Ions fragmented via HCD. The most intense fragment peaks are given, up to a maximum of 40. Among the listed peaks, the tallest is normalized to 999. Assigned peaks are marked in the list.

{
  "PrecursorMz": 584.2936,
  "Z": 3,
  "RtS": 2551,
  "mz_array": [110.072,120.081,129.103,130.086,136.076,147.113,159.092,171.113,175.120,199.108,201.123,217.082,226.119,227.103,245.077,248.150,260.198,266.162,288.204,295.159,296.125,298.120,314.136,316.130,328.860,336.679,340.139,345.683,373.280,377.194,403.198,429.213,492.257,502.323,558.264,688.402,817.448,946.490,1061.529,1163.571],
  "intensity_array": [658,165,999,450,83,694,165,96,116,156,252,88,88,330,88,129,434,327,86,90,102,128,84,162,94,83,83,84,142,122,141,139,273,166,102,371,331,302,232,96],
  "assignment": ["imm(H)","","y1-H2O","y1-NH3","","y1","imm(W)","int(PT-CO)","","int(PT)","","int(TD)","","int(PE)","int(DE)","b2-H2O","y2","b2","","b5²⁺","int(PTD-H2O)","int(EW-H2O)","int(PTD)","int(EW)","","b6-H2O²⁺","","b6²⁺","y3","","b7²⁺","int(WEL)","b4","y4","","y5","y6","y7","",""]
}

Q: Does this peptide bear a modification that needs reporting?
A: No, none to report.

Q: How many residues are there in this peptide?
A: Residues: 14.

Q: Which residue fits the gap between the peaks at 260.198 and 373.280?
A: The gap is 113.082, which matches leucine or isoleucine (L/I), residue mass 113.084.

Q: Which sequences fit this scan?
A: HKPEPTDEEWELIK (confidence 0.99)

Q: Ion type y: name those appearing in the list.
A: y1, y2, y3, y4, y5, y6 and y7.

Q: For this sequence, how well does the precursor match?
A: Calculation gives m/z 584.2931, hence an error of +0.9 ppm.

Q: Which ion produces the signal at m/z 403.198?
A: m/z 403.198 corresponds to b7²⁺, i.e. the first 7 residues (HKPEPTD), charge 2+.

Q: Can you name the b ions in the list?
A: b2, b4, b5, b6 and b7.